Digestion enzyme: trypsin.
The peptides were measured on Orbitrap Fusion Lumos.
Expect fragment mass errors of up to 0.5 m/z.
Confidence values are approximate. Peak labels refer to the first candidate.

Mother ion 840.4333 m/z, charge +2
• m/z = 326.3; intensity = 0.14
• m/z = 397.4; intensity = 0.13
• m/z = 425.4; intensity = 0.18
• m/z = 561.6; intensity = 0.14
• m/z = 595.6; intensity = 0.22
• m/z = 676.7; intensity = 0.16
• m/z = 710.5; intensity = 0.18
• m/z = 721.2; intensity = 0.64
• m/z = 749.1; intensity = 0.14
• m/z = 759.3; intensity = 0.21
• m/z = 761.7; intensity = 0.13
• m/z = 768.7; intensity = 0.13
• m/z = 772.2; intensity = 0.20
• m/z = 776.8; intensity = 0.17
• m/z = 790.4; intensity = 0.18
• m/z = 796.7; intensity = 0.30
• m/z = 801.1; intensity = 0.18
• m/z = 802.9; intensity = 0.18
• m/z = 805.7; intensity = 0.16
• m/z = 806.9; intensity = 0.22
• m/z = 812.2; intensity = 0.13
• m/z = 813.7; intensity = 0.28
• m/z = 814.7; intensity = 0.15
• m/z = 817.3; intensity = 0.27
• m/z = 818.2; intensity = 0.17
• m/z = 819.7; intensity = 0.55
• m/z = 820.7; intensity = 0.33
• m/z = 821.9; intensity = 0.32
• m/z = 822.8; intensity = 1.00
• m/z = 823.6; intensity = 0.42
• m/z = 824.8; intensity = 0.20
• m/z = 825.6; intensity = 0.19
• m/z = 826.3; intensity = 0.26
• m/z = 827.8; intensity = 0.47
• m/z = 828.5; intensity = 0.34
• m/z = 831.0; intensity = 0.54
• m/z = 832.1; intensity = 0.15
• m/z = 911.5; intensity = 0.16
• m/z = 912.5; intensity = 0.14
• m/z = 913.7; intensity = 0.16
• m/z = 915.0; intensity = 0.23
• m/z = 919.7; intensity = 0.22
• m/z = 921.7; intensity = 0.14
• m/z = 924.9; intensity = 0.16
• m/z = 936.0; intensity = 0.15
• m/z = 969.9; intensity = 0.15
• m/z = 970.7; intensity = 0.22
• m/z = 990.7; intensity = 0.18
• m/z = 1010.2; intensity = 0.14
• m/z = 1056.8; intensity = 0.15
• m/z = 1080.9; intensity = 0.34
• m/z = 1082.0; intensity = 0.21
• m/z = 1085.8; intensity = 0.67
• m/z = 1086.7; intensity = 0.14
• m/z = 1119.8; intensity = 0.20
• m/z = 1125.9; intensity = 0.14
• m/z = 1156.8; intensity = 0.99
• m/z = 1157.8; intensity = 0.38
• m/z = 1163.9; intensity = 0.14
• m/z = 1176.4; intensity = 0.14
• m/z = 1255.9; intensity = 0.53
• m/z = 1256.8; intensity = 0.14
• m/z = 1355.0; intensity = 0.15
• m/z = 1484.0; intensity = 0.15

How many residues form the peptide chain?
Residue count: 15.

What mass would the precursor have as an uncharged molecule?
It is 1678.852 Da, since (m/z − 1.00728) × 2 gives that value.

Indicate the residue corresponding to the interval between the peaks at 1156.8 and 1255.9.
The peaks are 99.1 apart, matching valine (V) with residue mass 99.1.

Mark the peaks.
1156.8 → y10
1085.8 → y9
831.0 → precursor-H2O++
1255.9 → y11
823.6 → y7
1157.8 → y10 isotope
970.7 → y8
595.6 → b6
1119.8 → b10
425.4 → b4
710.5 → b7
676.7 → y6
1355.0 → y12
1484.0 → y13
1086.7 → y9 isotope
1256.8 → y11 isotope
561.6 → y5
326.3 → b3
397.4 → a4

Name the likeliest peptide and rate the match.
PVEVVADFFDVDISK
Confidence: near certain, 99%